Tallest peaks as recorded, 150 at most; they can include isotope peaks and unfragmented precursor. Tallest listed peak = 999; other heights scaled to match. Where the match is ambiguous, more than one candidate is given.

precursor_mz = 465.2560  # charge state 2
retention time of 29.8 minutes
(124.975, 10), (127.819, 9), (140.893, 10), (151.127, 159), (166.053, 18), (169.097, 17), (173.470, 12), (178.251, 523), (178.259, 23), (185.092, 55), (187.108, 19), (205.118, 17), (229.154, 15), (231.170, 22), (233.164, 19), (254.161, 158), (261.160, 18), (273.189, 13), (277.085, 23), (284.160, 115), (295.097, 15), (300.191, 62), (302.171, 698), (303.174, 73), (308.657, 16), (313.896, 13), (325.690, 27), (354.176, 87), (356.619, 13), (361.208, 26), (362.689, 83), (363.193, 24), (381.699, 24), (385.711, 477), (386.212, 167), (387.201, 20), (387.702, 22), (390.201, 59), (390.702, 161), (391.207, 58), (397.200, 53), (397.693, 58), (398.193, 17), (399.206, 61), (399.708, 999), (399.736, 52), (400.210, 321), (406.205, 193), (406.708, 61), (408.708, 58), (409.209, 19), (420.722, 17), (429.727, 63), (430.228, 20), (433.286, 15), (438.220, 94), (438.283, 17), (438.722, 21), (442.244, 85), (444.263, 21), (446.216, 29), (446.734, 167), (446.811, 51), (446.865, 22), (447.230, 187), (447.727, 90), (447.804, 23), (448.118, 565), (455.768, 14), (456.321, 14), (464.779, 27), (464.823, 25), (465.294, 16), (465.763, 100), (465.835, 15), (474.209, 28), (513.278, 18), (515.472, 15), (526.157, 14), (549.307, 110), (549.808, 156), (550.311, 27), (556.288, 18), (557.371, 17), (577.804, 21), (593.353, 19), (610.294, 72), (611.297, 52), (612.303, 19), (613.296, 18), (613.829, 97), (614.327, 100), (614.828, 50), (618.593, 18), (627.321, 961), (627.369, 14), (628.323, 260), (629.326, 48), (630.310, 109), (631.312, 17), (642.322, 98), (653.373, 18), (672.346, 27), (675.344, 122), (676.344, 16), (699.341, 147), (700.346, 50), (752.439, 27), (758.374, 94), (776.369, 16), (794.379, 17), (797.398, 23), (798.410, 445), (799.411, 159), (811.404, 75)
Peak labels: 185.092 -> b2, 231.170 -> y2, 390.702 -> b8-H2O++, 391.207 -> b8-H2O++ M+1, 399.708 -> b8++, 400.210 -> b8++ M+1, 442.244 -> b4, 513.278 -> b5, 614.327 -> a6, 642.322 -> b6, 699.341 -> b7, 700.346 -> b7 M+1, 798.410 -> b8, 799.411 -> b8 M+1
Potential peptides:
  SPRTAEGVL - 0.99
Molecular formula: C39H68N12O14
Precursor mass error: -0.4 ppm
Share of listed intensity explained: 26%
Backbone bonds with an ion: 6 of 8
Protein: C2 domain-containing protein 3 (C2CD3, Q4AC94)
Position in protein: 1184-1192

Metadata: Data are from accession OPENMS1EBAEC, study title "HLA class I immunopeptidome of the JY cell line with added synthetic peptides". The sample derives from Homo sapiens. The sample: strain: JY cell line. No protease was added before measurement. The fragments were produced by CID.